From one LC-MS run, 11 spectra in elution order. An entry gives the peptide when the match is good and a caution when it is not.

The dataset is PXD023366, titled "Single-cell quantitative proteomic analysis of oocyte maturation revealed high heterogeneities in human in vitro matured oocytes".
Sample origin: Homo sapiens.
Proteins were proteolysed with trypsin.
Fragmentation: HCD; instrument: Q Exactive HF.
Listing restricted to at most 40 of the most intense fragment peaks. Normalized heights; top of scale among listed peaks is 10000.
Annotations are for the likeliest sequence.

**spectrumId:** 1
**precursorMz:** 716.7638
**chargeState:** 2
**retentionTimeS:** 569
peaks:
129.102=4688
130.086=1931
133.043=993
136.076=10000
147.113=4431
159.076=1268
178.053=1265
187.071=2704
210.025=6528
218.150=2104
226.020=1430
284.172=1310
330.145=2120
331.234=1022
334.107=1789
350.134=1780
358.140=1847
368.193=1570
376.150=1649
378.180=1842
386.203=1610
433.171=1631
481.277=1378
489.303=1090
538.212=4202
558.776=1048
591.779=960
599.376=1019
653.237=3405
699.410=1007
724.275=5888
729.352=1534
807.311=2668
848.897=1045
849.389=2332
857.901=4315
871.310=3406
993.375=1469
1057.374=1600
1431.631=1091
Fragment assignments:
y1+	147.113
y2+	218.150
y3+	378.180
y4+	538.212
y5+	653.237
y6+	724.275
y7+	871.310
y9+	1057.374
b3+	376.150
b4+	433.171
y1-H2O+	129.102
y1-NH3+	130.086
y7-CH4SO+	807.311
y9-CH4SO+	993.375
b3-H2O+	358.140
internal GE-CO	159.076
internal GE	187.071
internal GEM[+15.9949]	334.107
internal YGE	350.134
imm. C(cam)	133.043
imm. Y	136.076
Likeliest peptide: ET[-18.0106]YGEM[+15.9949]ADC[+57.0215]C[+57.0215]AK
Conf.: 45%
Not ruled out: E[-18.0106]TYGEM[+15.9949]ADC[+57.0215]C[+57.0215]AK (prob. 40%)
Same sequence; the site is what is uncertain.
Neutral mass: 1431.513 Da

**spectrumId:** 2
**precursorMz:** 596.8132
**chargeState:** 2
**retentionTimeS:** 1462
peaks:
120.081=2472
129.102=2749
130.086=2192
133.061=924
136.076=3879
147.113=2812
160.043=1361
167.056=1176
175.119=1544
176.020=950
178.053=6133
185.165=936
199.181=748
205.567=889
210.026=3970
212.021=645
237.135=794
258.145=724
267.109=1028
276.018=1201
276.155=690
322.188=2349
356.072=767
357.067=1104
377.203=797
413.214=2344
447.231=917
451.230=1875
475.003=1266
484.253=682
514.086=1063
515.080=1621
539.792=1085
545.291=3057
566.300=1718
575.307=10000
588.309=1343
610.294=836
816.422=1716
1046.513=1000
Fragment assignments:
y1+	147.113
y2+	276.155
y3+	377.203
y9++	539.792
b7+	816.422
b9+	1046.513
y1-H2O+	129.102
y1-NH3+	130.086
y2-H2O+	258.145
Likeliest peptide: NPQLIIDTEK with a sodium ion in place of a proton (+21.982 Da) (unlocalised)
Conf.: 40%
Neutral mass: 1191.612 Da

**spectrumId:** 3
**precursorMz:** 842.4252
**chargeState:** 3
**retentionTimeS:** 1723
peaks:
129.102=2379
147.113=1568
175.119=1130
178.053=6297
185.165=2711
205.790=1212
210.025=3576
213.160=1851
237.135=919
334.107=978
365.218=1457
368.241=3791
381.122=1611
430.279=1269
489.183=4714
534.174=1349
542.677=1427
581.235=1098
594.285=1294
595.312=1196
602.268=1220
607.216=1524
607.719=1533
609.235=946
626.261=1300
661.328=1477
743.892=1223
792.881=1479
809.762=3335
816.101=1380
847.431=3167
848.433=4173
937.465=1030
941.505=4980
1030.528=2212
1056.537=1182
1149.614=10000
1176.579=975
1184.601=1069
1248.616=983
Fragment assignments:
y1+	175.119
y4+	430.279
y9+	941.505
y10+	1056.537
y11+	1184.601
y12++	661.328
y20++	1030.528
b14++	792.881
y22-NH3++	1176.579
b3-H3PO4+	368.241
b14-H3PO4++	743.892
parent-H3PO4+++	809.762
Likeliest peptide: RKT[+79.9663]PEASAIGLHQDPELGDAALR
Conf.: 80%
Neutral mass: 2524.254 Da

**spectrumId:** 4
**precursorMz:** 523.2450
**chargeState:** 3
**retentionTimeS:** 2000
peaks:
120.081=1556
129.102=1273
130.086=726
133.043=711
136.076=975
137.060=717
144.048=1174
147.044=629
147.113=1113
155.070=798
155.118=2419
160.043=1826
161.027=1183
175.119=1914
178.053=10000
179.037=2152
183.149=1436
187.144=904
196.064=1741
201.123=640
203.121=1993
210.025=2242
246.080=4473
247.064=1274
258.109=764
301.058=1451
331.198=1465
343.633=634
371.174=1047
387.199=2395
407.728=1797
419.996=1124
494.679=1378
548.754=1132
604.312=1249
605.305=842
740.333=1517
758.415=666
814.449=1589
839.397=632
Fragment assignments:
y1+	175.119
y3+	387.199
y6+	740.333
y7+	839.397
y10++	548.754
a1+	133.043
Likeliest peptide: C[+57.0215]PTLGEAVTDHPDR
Conf.: 90%
Modified residues: carbamidomethylation on C1
Elemental formula: C64H102N20O24S
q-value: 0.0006
Neutral mass: 1566.713 Da

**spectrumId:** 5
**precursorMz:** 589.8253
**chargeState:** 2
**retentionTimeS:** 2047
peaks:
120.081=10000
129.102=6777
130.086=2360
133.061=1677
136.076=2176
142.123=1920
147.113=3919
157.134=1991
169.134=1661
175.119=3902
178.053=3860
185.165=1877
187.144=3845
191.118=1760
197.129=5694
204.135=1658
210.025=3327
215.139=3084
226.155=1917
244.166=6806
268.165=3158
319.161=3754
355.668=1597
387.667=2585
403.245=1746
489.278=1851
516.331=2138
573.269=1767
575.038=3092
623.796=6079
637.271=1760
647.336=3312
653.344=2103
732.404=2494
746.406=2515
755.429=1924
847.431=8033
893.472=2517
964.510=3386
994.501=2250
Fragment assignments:
y1+	147.113
y2+	204.135
y3+	319.161
y6+	647.336
y7+	746.406
y8+	893.472
y9+	964.510
b2+	215.139
y1-H2O+	129.102
y1-NH3+	130.086
b2-H2O+	197.129
b3-H2O+	268.165
a2+	187.144
imm. F	120.081
Likeliest peptide: LTAFVNTLN[+0.9840]GK
Conf.: 98%
Modified residues: deamidation on N9
Elemental formula: C53H87N13O17
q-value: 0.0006
Neutral mass: 1177.636 Da

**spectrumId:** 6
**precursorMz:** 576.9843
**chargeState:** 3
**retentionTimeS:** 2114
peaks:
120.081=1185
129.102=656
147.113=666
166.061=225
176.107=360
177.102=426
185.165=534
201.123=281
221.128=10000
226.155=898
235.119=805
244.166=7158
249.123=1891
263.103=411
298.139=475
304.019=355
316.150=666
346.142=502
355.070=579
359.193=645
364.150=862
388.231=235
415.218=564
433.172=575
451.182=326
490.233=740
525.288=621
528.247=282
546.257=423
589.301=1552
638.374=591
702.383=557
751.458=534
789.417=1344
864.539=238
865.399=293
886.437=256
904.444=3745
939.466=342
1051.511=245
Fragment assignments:
y3+	388.231
y4+	525.288
y5+	638.374
y6+	751.458
y7+	864.539
b2+	235.119
b8+	865.399
Likeliest peptide: PHVQGMSQILIHVNR
Conf.: 90%
Modified residues: none
Elemental formula: C75H125N25O20S
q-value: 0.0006
Neutral mass: 1727.931 Da

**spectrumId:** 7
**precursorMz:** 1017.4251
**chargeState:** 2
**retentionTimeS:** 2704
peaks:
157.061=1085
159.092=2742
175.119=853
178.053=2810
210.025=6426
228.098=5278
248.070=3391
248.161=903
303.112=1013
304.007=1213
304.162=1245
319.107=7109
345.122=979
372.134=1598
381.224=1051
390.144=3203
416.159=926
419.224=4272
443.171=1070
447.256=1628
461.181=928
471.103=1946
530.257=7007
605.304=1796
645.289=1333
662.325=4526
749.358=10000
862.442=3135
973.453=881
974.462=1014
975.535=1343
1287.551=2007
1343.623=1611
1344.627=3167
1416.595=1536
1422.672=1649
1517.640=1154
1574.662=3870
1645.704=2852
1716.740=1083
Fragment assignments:
y1+	175.119
y2+	304.162
y4+	530.257
y5+	645.289
y8+	973.453
y11+	1343.623
b3+	416.159
imm. W	159.092
y8+ iso1	974.462
y11+ iso1	1344.627
Likeliest peptide: WNDNC[+57.0215]PSWNTIDPEER with an M+1 precursor
Conf.: 50%
Not ruled out: WNDN[+0.9840]C[+57.0215]PSWNTIDPEER (prob. 20%); WNDNC[+57.0215]PSWN[+0.9840]TIDPEER (prob. 5%)
Neutral mass: 2032.836 Da (M+1 peak)

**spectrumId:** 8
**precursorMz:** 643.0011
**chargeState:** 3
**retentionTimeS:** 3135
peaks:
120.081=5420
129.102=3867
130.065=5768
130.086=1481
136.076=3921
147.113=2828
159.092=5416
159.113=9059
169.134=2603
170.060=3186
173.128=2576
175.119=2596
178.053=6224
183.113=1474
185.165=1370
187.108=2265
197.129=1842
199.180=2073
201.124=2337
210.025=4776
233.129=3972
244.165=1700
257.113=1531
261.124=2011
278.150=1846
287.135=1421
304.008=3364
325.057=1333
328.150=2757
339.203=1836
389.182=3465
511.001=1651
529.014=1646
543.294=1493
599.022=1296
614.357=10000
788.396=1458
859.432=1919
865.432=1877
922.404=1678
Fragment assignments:
y1+	147.113
y7+	922.404
y13++	788.396
y15++	865.432
b2+	197.129
y1-H2O+	129.102
y1-NH3+	130.086
a2+	169.134
imm. W	159.092
Likeliest peptide: VPPGALIQDIC[+57.0215]GDWEKK with an M+1 precursor
Conf.: 75%
Neutral mass: 1925.981 Da (M+1 peak)

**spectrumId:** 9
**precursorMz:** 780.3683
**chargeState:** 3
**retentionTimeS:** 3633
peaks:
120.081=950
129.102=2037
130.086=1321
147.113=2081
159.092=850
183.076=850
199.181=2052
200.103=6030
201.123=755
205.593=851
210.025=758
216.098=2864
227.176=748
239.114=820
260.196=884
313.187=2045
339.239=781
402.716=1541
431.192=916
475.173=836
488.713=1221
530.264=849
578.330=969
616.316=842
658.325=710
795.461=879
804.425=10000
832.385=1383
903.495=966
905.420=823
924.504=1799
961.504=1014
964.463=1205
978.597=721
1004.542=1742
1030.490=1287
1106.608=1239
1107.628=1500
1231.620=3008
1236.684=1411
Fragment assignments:
y1+	147.113
y7+	832.385
y9+	1030.490
y1-H2O+	129.102
y1-NH3+	130.086
b3-H2O+	239.114
imm. F	120.081
Likeliest peptide: GAQC[+57.0215]LPFSHYFPTPADLC[+57.0215]EK with an M+1 precursor
Conf.: 60%
Not ruled out: C[+57.0215]SENC[+57.0215]SVLTKTKYTHYYGK (prob. 15%)
More than one sequence is compatible with the scan.
Neutral mass: 2338.083 Da (M+1 peak)

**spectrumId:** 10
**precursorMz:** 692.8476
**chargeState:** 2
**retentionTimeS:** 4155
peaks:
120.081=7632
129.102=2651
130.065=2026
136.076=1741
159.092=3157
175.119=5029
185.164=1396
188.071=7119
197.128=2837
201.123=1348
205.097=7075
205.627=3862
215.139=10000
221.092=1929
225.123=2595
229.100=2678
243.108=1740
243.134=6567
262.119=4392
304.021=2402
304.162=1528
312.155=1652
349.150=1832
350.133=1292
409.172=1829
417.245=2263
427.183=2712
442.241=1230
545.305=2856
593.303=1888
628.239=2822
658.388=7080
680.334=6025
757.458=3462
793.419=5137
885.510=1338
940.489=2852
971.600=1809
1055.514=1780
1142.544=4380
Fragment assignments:
y1+	175.119
y2+	304.162
y3+	417.245
y4+	545.305
y5+	658.388
y6+	757.458
y7+	885.510
b5+	628.239
a2+	229.100
Likeliest peptide: C[+39.9949]IENQVLQLER
Conf.: 70%
Neutral mass: 1383.681 Da

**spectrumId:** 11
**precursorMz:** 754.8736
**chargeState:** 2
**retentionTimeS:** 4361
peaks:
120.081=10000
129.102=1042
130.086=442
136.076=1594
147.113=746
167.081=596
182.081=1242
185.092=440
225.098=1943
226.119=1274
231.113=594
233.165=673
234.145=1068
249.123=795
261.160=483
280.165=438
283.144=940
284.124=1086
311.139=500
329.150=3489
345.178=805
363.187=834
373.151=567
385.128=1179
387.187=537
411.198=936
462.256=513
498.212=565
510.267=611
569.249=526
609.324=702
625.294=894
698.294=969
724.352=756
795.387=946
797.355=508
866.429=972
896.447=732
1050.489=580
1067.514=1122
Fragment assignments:
y1+	182.081
y2+	329.150
b11+	1067.514
y2-H2O+	311.139
b11-NH3+	1050.489
internal PQ	226.119
internal IF-CO	233.165
internal IF	261.160
internal DSLA	387.187
internal PQGQ	411.198
internal PQGQV	510.267
internal PQGQVD	625.294
imm. F	120.081
imm. Y	136.076
Likeliest peptide: GNPQGQVDSLAIFY
Conf.: 60%
Neutral mass: 1507.733 Da